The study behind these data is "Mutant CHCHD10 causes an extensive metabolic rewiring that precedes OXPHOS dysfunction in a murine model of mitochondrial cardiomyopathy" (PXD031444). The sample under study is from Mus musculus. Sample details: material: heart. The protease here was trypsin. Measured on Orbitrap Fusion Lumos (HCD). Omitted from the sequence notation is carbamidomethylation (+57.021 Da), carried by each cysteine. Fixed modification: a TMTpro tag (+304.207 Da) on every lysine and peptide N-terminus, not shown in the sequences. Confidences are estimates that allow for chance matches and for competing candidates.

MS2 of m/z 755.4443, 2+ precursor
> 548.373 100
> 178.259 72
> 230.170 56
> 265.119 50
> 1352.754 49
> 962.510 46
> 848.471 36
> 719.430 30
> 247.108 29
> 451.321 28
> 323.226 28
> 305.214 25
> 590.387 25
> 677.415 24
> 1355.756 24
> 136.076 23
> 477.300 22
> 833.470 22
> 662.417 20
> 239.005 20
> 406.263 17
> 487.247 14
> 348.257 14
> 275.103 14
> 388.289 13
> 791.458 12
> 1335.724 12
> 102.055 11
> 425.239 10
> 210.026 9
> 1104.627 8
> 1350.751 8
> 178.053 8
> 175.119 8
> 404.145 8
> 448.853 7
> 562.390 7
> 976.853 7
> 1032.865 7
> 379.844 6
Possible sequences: {"TALEENPK": "firm, 99%"}
Elemental formula: C54[13C]14H114N12[15N]4O21
Theoretical neutral mass: 1508.8696 Da
Error: +3.0 ppm
Bonds covered: 7 of 7
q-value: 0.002
Protein match: Phosducin-like protein 3 (Pdcl3, Q8BVF2)
Position in protein: 207-214
Marked peaks:
> 548.373 100 "y(2)"
> 178.259 72 "?"
> 230.170 56 "?"
> 265.119 50 "?"
> 1352.754 49 "?"
> 962.510 46 "b(6)"
> 848.471 36 "b(5)"
> 719.430 30 "b(4)"
> 247.108 29 "?"
> 451.321 28 "y(1)"
> 323.226 28 "?"
> 305.214 25 "tag ion"
> 590.387 25 "b(3)"
> 677.415 24 "?"
> 1355.756 24 "?"
> 136.076 23 "?"
> 477.300 22 "b(2)"
> 833.470 22 "?"
> 662.417 20 "y(3)"
> 239.005 20 "?"
> 406.263 17 "b(1)"
> 487.247 14 "?"
> 348.257 14 "?"
> 275.103 14 "?"
> 388.289 13 "?"
> 791.458 12 "y(4)"
> 1335.724 12 "?"
> 102.055 11 "imm. E"
> 425.239 10 "?"
> 210.026 9 "?"
> 1104.627 8 "y(7)"
> 1350.751 8 "?"
> 178.053 8 "?"
> 175.119 8 "?"
> 404.145 8 "?"
> 448.853 7 "?"
> 562.390 7 "a(3)"
> 976.853 7 "?"
> 1032.865 7 "?"
> 379.844 6 "?"